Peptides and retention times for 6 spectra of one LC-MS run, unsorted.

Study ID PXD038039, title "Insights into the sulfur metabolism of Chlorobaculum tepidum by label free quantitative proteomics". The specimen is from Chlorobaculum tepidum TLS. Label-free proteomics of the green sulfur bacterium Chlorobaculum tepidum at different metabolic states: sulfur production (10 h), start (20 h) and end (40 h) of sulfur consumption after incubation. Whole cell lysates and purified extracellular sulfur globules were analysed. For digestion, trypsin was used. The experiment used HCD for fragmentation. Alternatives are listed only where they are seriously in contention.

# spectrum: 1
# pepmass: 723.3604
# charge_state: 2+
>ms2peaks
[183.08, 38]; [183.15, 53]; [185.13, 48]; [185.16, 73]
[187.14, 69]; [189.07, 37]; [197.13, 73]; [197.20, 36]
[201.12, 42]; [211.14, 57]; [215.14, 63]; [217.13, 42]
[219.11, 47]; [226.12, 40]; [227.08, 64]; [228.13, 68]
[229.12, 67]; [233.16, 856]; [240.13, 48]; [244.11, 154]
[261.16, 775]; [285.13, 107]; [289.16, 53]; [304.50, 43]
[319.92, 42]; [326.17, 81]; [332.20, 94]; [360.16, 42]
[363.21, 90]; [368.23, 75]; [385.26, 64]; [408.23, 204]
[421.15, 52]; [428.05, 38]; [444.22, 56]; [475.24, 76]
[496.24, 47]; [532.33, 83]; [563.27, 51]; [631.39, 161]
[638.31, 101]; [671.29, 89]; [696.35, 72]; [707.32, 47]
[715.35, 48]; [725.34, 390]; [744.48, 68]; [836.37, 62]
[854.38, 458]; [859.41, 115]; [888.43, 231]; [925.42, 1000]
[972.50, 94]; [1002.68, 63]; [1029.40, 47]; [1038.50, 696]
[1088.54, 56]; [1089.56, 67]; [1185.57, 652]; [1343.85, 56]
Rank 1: FLFLAESYWNR
Estimated probability: 90%
Peak assignments: 185.13 is internal LA, 233.16 is a2, 261.16 is b2, 289.16 is y2, 332.20 is internal FLA, 408.23 is b3, 475.24 is y3, 638.31 is y4, 707.32 is y5-H2O, 725.34 is y5, 836.37 is y6-H2O, 854.38 is y6, 925.42 is y7, 1038.50 is y8, 1185.57 is y9
RT: 163.4 min

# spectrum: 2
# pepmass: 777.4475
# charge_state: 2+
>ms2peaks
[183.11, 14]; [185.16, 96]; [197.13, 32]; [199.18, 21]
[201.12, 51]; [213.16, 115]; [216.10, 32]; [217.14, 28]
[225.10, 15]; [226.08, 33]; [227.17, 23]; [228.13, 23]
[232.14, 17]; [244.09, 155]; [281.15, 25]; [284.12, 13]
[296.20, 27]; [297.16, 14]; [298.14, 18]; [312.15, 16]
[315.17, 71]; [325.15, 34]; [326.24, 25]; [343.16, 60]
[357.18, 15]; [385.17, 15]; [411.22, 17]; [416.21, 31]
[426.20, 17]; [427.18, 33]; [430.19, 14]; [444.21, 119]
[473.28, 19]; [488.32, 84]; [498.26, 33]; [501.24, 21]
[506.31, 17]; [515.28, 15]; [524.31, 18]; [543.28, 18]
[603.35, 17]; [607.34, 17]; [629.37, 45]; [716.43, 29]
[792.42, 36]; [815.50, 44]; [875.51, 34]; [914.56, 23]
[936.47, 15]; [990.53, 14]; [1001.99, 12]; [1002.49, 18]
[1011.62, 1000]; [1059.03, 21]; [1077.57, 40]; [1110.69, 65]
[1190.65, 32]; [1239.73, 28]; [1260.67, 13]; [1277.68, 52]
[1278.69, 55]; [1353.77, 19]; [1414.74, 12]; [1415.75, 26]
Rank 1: SLNEVPVVLDTVLR
Estimated probability: 99%
Peak assignments: 183.11 is b2-H2O, 197.13 is internal VP, 201.12 is b2, 216.10 is internal NE-CO, 226.08 is internal NE-H2O, 228.13 is internal LN, 244.09 is internal NE, 296.20 is internal VPV, 297.16 is b3-H2O, 298.14 is b3-NH3, 315.17 is b3, 325.15 is internal NEV-H2O, 343.16 is internal NEV, 357.18 is internal LNE, 416.21 is a4, 426.20 is b4-H2O, 427.18 is b4-NH3, 444.21 is b4, 488.32 is y4, 506.31 is y9^2, 515.28 is a5, 524.31 is internal PVVLD, 543.28 is b5, 603.35 is y5, 716.43 is y6, 815.50 is y7, 914.56 is y8, 1011.62 is y9, 1110.69 is y10, 1239.73 is y11, 1353.77 is y12
Looks chimeric with: VLIMSSDPAHSLSDVFGVQIGR (3+, m/z 776.74): 213.16 is b2, 232.14 is y2, 326.24 is b3, 473.28 is y4, 629.37 is y6, 875.51 is y8, 990.53 is y9, 1077.57 is y10, 1190.65 is y11, 1277.68 is y12, 1414.74 is y13
RT: 168.1 min

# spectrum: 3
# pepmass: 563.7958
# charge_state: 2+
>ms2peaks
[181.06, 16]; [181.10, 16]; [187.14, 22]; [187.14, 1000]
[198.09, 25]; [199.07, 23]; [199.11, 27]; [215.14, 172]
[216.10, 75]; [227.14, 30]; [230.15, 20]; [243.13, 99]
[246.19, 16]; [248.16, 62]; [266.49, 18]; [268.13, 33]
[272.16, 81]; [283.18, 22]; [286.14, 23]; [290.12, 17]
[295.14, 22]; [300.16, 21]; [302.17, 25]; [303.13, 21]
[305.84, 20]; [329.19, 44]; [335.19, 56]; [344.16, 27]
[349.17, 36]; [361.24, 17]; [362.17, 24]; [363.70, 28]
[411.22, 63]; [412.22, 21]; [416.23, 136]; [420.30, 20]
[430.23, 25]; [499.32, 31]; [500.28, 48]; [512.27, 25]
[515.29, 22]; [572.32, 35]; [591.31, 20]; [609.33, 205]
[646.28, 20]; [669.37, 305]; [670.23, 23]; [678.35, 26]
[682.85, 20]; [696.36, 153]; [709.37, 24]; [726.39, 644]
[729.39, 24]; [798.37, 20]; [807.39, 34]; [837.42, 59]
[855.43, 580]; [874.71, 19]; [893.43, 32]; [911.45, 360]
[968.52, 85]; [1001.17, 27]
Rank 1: SAIEGPGVSGPR
Estimated probability: 99%
Peak assignments: 272.16 is b3, 300.16 is internal IEG, 329.19 is y3, 335.19 is y7^2, 363.70 is y8^2, 416.23 is y4, 515.29 is y5, 572.32 is y6, 669.37 is y7, 709.37 is y8-NH3, 726.39 is y8, 968.52 is y10
RT: 59.4 min

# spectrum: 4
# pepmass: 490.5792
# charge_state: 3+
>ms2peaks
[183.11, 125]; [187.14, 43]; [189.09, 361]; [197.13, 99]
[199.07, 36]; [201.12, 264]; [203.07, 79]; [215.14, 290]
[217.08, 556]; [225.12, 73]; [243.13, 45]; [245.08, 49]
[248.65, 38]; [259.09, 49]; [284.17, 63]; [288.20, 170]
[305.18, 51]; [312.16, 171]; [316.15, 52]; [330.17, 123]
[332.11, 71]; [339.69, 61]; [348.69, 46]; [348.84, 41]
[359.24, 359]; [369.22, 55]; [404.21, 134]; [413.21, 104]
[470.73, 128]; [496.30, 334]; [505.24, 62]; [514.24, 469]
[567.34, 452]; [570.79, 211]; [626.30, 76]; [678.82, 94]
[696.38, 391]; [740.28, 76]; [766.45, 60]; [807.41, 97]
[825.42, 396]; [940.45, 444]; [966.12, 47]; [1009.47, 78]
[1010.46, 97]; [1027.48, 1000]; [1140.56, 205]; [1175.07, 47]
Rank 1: ISELSDEEAHAIR
Estimated probability: 99%
Peak assignments: 183.11 is b2-H2O, 189.09 is internal SE-CO, 199.07 is internal SE-H2O, 201.12 is b2, 203.07 is internal SD, 215.14 is internal EL-CO, 217.08 is internal SE, 225.12 is internal EL-H2O, 243.13 is internal EL, 245.08 is internal DE, 248.65 is y4^2, 259.09 is internal EE, 284.17 is y5^2, 288.20 is y2, 312.16 is b3-H2O, 316.15 is internal LSD, 330.17 is b3, 332.11 is internal SDE, 339.69 is y6-H2O^2, 348.69 is y6^2, 359.24 is y3, 404.21 is y7-H2O^2, 413.21 is y7^2, 470.73 is y8^2, 496.30 is y4, 505.24 is y9-H2O^2, 514.24 is y9^2, 567.34 is y5, 570.79 is y10^2, 626.30 is y11-H2O^2, 678.82 is y12^2, 696.38 is y6, 807.41 is y7-H2O, 825.42 is y7, 940.45 is y8, 1009.47 is y9-H2O, 1027.48 is y9, 1140.56 is y10
RT: 70.1 min

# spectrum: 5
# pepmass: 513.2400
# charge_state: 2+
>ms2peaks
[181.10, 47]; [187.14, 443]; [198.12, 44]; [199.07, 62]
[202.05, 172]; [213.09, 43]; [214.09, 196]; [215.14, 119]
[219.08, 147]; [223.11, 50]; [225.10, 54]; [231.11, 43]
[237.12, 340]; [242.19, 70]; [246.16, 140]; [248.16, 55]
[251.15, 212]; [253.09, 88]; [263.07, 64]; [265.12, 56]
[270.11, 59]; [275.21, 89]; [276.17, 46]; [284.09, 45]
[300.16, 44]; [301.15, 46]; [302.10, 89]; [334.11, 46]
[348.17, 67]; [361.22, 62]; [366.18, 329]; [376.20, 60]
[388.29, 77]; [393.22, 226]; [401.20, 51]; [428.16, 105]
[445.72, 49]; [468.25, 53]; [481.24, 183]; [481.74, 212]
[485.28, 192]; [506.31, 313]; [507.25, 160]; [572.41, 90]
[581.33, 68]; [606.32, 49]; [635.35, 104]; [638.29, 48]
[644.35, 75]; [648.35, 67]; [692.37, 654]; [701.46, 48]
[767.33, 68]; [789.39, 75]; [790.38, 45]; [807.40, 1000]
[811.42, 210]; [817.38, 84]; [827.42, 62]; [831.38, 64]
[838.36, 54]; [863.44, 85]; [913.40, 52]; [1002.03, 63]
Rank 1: AM[Oxidation]DGELFAR
Estimated probability: 99%
Peak assignments: 219.08 is b2, 246.16 is y2, 270.11 is b3-CH4SO, 284.09 is internal DGE-H2O, 300.16 is internal GEL, 302.10 is internal DGE, 334.11 is b3, 376.20 is y3-NH3, 393.22 is y3, 481.24 is parent-CH4SO^2, 481.74 is parent-CH4SO^2 M+1, 506.31 is y4, 635.35 is y5, 692.37 is y6, 789.39 is y7-H2O, 790.38 is y7-NH3, 807.40 is y7
RT: 70.7 min

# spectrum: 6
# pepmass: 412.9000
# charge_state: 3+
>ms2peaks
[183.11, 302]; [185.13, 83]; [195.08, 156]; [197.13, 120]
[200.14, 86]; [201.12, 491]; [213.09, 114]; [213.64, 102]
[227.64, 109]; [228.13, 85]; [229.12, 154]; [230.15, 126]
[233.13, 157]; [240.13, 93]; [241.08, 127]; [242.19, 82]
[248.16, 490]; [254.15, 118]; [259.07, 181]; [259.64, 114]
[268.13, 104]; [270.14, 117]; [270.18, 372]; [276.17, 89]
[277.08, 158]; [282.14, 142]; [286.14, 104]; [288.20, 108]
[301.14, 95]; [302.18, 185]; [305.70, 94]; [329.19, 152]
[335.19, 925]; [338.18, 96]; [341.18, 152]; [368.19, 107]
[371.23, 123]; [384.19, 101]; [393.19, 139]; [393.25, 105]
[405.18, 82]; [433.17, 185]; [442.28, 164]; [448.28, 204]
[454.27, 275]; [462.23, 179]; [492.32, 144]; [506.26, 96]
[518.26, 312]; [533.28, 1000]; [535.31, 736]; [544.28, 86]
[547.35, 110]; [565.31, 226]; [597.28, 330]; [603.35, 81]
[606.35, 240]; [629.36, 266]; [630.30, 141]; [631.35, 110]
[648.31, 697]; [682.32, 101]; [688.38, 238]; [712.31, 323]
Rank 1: LKEM[Oxidation]LASLSTK
Estimated probability: 99%
Peak assignments: 230.15 is y2-H2O, 242.19 is b2, 248.16 is y2, 259.64 is b4^2, 335.19 is y3, 371.23 is b3, 405.18 is internal KEM[Oxidation], 448.28 is y4, 454.27 is b4-CH4SO, 518.26 is b4, 535.31 is y5, 603.35 is a5, 606.35 is y6, 631.35 is b5
RT: 73.7 min